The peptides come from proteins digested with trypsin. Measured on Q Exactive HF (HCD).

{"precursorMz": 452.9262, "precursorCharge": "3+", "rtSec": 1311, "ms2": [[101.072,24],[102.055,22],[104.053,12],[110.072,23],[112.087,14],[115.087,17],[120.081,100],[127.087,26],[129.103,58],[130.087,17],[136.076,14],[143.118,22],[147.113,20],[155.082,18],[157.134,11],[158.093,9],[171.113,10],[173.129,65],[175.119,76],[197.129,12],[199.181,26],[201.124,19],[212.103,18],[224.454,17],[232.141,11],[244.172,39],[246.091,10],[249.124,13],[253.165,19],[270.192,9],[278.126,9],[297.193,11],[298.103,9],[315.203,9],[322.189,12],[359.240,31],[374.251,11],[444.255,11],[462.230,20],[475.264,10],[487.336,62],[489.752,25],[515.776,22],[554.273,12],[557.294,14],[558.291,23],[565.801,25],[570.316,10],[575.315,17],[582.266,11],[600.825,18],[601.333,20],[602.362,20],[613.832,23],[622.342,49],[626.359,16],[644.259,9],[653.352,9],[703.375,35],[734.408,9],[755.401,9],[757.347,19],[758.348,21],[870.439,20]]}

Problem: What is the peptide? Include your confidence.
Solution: LLRENEDLRAK
Match confidence: firm, 99%

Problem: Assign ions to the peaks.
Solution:
- 487.336: y4
- 129.103: y1-H2O
- 622.342: y10++
- 244.172: y4++
- 199.181: a2
- 565.801: y9++
- 613.832: y10-NH3++
- 102.055: immonium E
- 870.439: b7
- 147.113: y1
- 602.362: y5
- 201.124: y2-NH3
- 130.087: y1-NH3
- 626.359: b5
- 112.087: immonium R-NH3
- 557.294: y9-NH3++
- 374.251: y3
- 570.316: b9++
- 755.401: b6